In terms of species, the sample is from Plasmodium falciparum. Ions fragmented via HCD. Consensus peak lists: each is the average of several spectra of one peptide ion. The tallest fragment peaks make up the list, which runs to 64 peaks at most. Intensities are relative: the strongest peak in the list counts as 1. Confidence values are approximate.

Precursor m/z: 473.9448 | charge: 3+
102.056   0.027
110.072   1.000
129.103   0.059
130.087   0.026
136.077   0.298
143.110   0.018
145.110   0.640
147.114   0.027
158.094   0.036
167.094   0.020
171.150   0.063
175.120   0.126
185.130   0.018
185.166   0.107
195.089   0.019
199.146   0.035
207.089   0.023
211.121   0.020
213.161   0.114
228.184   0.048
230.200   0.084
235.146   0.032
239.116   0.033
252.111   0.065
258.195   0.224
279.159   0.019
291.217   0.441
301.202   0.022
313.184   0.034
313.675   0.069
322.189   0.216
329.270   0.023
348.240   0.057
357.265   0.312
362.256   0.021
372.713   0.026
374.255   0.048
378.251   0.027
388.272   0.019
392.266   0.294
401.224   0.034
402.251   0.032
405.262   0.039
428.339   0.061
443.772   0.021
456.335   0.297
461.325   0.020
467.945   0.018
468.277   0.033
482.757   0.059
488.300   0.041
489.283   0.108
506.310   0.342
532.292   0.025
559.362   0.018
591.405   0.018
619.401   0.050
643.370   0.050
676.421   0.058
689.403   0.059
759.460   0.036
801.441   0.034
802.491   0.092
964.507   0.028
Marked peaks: 291.217: y1 +K(itraq4); 392.266: y2 +T; 506.310: y3 +N; 643.370: y4 +H; 322.189: y4^2+; 372.713: y5^2+ +T; 801.441: y6 +G; 401.224: y6^2+; 964.507: y7 +Y; 482.757: y7^2+; 532.292: y8^2+ +V; 258.195: b1 +(itraq4)-I; 357.265: b2 +V; 456.335: b3 +V; 619.401: b4 +Y; 676.421: b5 +G; 374.255: y2-H2O; 488.300: y3-H2O; 489.283: y3-NH3; 313.184: y4-H2O^2+; 313.675: y4-NH3^2+; 759.460: b6-H2O; 230.200: a1; 329.270: a2; 428.339: a3; 591.405: a4; 467.945: parent-H2O^3+; 468.277: parent-NH3^3+; 171.150: internal-VV-CO; 199.146: internal-VV; 211.121: internal-TH-CO; 239.116: internal-TH; 252.111: internal-HN; 110.072: imm(H); 136.077: imm(Y); 145.110: tag ion
ID: (itraq4)-IVVYGTHNTK(itraq4) 99%
Intensity explained: 82% | Bond coverage: 9 of 9 | Order taken from the database: none